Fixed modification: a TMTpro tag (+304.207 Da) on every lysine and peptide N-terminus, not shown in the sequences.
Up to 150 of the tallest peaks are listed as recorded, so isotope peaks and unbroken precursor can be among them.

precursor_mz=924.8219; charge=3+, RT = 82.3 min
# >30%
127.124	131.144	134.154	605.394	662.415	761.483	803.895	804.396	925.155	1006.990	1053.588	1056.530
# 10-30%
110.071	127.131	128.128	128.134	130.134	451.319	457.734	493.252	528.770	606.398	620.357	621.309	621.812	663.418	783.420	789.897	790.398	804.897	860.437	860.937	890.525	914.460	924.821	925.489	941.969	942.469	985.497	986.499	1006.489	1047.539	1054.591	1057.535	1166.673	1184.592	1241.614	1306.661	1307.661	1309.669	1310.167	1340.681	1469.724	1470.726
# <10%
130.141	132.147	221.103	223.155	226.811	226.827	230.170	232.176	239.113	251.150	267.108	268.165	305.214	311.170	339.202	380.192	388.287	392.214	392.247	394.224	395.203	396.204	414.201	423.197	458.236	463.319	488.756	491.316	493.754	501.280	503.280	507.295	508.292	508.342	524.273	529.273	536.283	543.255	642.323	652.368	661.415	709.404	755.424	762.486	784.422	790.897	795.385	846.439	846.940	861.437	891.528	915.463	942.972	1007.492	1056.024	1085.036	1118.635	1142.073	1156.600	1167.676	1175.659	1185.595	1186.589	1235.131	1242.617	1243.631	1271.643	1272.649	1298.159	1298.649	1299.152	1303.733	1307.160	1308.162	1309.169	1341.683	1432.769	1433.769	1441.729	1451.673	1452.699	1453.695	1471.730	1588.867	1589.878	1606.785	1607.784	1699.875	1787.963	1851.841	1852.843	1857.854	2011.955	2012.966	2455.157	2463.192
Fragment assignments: 451.319 is y1; 508.342 is y2; 605.394 is y3; 662.415 is y4; 761.483 is y5; 890.525 is y6; 1053.588 is y7; 1166.673 is y8; 1303.733 is y9; 652.368 is y9²⁺; 1432.769 is y10; 1588.867 is y12; 1787.963 is y14; 392.247 is b1; 491.316 is b2; 620.357 is b3; 783.420 is b4; 914.460 is b5; 985.497 is b6; 1056.530 is b7; 1184.592 is b8; 1241.614 is b9; 1340.681 is b10; 1469.724 is b11; 1606.785 is b12; 803.895 is b12²⁺; 860.437 is b13²⁺; 941.969 is b14²⁺; 2011.955 is b15; 1006.489 is b15²⁺; 1056.024 is b16²⁺; 1452.699 is b11-NH3; 795.385 is b12-NH3²⁺; 463.319 is a2; 755.424 is a4; 1156.600 is a8; 1441.729 is a11; 924.821 is precursor³⁺; 223.155 is internal HL-CO; 239.113 is internal EH-CO; 251.150 is internal HL; 267.108 is internal EH; 311.170 is internal VGPG; 380.192 is internal EHL; 414.201 is internal QGVE; 423.197 is internal GVEH; 543.255 is internal EHLY; 110.071 is Imm-H; 305.214 is tag ion; 127.124 is reporter; 127.131 is reporter; 128.128 is reporter; 128.134 is reporter; 130.134 is reporter; 130.141 is reporter; 131.144 is reporter; 132.147 is reporter; 134.154 is reporter; 606.398 is y3 M+1; 663.418 is y4 M+1; 762.486 is y5 M+1; 784.422 is b4 M+1; 804.396 is b12²⁺ M+1; 804.897 is b12²⁺ M+2; 860.937 is b13²⁺ M+1; 861.437 is b13²⁺ M+2; 891.528 is y6 M+1; 915.463 is b5 M+1; 925.155 is precursor³⁺ M+1; 925.489 is precursor³⁺ M+2; 942.469 is b14²⁺ M+1; 942.972 is b14²⁺ M+2; 986.499 is b6 M+1; 1006.990 is b15²⁺ M+1; 1007.492 is b15²⁺ M+2; 1054.591 is y7 M+1; 1057.535 is b7 M+1; 1167.676 is y8 M+1; 1185.595 is b8 M+1; 1186.589 is b8 M+2; 1242.617 is b9 M+1; 1341.683 is b10 M+1; 1433.769 is y10 M+1; 1453.695 is b11-NH3 M+1; 1470.726 is b11 M+1; 1471.730 is b11 M+2; 1589.878 is y12 M+1; 1607.784 is b12 M+1; 2012.966 is b15 M+1
Peptide: SVEYMAAQGVEHLYEVGPGK
Est. probability: 99%
Mods: only the fixed ones
Elemental formula: C112[13C]14H196N26[15N]4O37S
Error: -0.4 ppm
Share of listed intensity explained: 80%
Cleavages seen: 19 of 19
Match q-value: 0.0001
Measured neutral mass: 2771.444 Da

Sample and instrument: Digested with trypsin. Instrument used: Orbitrap Fusion Lumos.